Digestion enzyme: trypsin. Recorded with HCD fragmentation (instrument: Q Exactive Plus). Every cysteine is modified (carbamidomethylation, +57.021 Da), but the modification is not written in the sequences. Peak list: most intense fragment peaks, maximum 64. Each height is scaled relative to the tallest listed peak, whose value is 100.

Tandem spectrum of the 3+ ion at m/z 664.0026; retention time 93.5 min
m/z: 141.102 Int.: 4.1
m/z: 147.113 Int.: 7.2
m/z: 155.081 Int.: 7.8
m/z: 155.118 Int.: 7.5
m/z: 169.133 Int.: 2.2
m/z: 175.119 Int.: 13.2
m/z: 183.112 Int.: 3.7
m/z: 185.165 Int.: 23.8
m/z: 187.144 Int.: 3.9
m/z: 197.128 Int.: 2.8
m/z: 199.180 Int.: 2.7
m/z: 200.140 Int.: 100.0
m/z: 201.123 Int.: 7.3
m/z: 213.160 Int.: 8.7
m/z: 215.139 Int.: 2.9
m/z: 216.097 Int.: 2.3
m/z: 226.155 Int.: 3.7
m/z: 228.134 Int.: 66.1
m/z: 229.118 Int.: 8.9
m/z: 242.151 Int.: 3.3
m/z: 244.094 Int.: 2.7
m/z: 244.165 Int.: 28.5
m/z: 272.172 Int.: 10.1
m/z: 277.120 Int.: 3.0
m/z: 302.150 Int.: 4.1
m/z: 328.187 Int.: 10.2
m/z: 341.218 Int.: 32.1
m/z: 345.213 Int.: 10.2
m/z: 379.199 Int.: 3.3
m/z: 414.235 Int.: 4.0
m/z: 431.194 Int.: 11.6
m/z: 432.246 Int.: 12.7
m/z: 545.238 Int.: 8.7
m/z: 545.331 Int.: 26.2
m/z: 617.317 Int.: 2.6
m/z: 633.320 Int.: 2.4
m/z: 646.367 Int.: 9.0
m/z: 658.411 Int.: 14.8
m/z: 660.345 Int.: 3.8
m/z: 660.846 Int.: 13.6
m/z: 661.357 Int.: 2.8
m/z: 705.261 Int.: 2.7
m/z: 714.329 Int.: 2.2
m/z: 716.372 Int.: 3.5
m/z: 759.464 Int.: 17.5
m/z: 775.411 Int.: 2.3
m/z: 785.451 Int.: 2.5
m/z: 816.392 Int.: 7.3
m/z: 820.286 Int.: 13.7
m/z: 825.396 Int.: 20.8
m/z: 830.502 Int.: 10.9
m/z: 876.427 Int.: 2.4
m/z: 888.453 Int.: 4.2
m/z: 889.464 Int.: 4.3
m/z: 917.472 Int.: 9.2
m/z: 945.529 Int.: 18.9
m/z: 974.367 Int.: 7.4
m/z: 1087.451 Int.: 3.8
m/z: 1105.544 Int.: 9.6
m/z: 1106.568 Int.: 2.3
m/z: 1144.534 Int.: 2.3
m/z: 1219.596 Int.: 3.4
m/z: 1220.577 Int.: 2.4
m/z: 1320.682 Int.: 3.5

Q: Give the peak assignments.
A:
147.113: y1
244.165: y2
345.213: y3
432.246: y4
545.331: y5
658.411: y6
759.464: y7
830.502: y8
945.529: y9
1105.544: y10
1219.596: y11
825.396: y15²⁺
228.134: b2
341.218: b3
226.155: y2-H2O
328.187: y3-NH3
414.235: y4-H2O
816.392: y15-H2O²⁺
200.140: a2
155.081: int. PG
183.112: int. LS-H2O
187.144: int. TI-CO
197.128: int. TI-H2O
201.123: int. LS
215.139: int. TI
216.097: int. EN-CO
244.094: int. EN
277.120: int. FE
302.150: int. PGF
431.194: int. PGFE
545.238: int. PGFEN

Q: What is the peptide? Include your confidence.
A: NIIPGFENCDATILSTPK, 99%

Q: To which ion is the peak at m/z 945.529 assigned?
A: The signal at m/z 945.529 corresponds to y9, namely the last 9 residues (DATILSTPK), charge 1+.

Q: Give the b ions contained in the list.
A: b2 and b3.